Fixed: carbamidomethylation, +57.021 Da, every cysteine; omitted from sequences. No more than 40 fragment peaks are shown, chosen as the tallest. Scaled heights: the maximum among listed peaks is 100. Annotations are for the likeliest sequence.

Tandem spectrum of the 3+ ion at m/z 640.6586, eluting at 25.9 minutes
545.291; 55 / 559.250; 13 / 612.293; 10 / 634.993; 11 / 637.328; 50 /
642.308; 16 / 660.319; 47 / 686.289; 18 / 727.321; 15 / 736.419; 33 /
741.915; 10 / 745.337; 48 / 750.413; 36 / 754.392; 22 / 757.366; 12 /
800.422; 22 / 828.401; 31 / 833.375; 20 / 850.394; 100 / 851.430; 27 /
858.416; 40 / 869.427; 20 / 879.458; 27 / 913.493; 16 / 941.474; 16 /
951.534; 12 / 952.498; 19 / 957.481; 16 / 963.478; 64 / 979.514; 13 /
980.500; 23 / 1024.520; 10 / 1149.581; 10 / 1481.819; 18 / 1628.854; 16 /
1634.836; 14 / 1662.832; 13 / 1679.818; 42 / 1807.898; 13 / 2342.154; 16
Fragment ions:
545.291	y5
660.319	y6
850.394	y7
963.478	y8
745.337	b8
858.416	b9
957.481	b10
642.308	y6-H2O
833.375	y7-NH3
851.430	y16-H2O++
612.293	b7-H2O
727.321	b8-H2O
What it could be:
1) ISVGSDADLVIW[Trp->Kynurenin]DPDSVK - 0.40
Neutral mass: 1918.954 Da

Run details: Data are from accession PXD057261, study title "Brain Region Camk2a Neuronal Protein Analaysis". Source organism: Mus musculus. Brain tissue sonicated in urea/SDS lysis buffer, lipid and nucleic acid removal, pre-clearing, enrichment of azide-labelled proteins on DBCO agarose beads, digestion, desalting; nanoElute C18 25 cm, 32 min gradient, timsTOF Pro DDA-PASEF. Recorded for this sample: extract: BONCAT-labelled protein enrichment (DBCO beads). Proteins were subjected to digestion with trypsin. What were the spectra measured on? timsTOF Pro.